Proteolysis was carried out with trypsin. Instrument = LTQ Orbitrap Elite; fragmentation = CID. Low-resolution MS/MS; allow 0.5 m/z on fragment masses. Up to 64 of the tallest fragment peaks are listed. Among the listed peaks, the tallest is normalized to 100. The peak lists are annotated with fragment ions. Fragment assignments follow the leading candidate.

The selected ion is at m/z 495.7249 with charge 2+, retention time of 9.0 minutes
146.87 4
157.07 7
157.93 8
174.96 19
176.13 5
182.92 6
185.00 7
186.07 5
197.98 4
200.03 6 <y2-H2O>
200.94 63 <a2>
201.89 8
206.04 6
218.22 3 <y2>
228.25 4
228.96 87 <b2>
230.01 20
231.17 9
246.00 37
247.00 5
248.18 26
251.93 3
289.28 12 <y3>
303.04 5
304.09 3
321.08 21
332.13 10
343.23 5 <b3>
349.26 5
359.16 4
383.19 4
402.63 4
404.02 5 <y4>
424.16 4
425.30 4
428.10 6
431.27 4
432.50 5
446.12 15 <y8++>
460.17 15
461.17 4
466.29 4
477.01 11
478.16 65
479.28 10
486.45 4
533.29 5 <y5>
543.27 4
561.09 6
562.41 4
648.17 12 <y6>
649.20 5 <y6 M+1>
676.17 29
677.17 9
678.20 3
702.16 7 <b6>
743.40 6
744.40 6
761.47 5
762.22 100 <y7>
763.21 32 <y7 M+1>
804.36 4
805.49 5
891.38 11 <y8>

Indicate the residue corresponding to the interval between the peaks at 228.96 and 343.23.
The separation is 114.27, consistent with asparagine (N) at residue mass 114.04.

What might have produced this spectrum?
#1 VENDEDAAK (very high, 99%)

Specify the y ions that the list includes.
y2, y3, y4, y5, y6, y7 and y8.

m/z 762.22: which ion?
Ion y7 is the peak at m/z 762.22: the last 7 residues (NDEDAAK), charge 1+.